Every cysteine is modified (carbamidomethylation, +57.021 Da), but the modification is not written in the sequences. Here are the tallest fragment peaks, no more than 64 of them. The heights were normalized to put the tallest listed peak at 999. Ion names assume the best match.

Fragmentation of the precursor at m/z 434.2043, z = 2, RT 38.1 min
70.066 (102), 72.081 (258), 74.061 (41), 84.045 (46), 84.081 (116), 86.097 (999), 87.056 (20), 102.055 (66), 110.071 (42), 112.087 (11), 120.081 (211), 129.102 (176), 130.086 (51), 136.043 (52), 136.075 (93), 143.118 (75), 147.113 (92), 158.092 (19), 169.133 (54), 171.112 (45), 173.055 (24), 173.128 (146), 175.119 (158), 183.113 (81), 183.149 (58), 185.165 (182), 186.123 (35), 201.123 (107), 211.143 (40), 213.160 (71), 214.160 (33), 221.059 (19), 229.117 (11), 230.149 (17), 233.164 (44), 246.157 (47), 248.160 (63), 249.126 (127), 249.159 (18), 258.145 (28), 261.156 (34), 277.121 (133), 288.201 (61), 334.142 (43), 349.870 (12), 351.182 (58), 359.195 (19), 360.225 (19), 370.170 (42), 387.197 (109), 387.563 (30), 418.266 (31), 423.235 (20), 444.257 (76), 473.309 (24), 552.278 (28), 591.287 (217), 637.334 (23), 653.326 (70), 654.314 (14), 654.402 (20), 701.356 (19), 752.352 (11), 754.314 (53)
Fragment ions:
immonium P	70.066
immonium L/I	86.097
immonium R-17	112.087
immonium F	120.081
y1-17	158.092
y1	175.119
int(M(+31.99)G)	221.059
a2	249.126
b2	277.121
b3	334.142
y3-17	370.170
y3	387.197
y5	591.287
y6	754.314
Proposed sequence: LM(+31.99)GFPDR
Confidence: very likely
Error: -1.8 ppm | Cleavages seen: 5 of 6 | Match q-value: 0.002 | Order taken from the database: P5-D6

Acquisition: Material from Nasonia vitripennis was analysed. Digested with trypsin. Acquisition instrument: Q Exactive HF.